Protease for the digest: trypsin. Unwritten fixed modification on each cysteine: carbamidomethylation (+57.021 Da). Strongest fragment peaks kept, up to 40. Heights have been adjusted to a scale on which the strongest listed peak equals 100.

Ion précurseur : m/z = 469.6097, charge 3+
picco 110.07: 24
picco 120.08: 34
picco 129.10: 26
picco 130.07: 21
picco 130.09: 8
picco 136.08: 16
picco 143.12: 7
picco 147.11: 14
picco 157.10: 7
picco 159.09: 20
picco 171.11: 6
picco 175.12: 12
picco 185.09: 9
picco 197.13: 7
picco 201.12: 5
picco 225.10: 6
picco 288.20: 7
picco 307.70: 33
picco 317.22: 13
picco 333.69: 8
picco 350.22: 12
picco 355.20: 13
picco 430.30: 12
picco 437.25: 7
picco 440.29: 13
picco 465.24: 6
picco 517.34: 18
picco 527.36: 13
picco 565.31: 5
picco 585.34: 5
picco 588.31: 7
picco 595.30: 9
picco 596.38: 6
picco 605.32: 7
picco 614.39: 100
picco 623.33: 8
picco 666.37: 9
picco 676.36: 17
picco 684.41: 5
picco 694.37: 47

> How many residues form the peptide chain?
Length: 13 residues.

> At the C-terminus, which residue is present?
K, that is, lysine.

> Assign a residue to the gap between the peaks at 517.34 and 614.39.
Measured gap 97.05 versus residue mass 97.05: a match to proline (P).

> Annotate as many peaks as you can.
| m/z | ion |
|---|---|
| 147.11 | y1 +K |
| 317.22 | y3 +GL |
| 430.30 | y4 +L |
| 517.34 | y5 +S |
| 614.39 | y6 +P |
| 307.70 | y6^2+ |
| 350.22 | b3 +VLH |
| 437.25 | b4 +S |
| 623.33 | b5 +W |
| 694.37 | b6 +A |
| 129.10 | y1-H2O |
| 130.09 | y1-NH3 |
| 605.32 | b5-H2O |
| 676.36 | b6-H2O |
| 565.31 | b11-H2O^2+ |
| 666.37 | a6 |
| 143.12 | AV-CO internal |
| 157.10 | PS-CO internal |
| 171.11 | AV internal |
| 185.09 | PS internal |
| 197.13 | VP internal |
| 201.12 | SL internal |
| 225.10 | HS internal |
| 355.20 | AVPS internal |
| 110.07 | H immonium |
| 159.09 | W immonium |

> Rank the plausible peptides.
VLHSWAVPSLGLK
Match confidence: 99%
Close rivals: none

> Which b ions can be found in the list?
b3, b4, b5 and b6.

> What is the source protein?
Cytochrome c oxidase subunit 2 (Mtco2, P00405), residues 159 to 171; the same sequence is also encoded elsewhere (other genes: 1).

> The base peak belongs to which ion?
The m/z 614.39 peak is y6, meaning the last 6 residues (PSLGLK), charge 1+.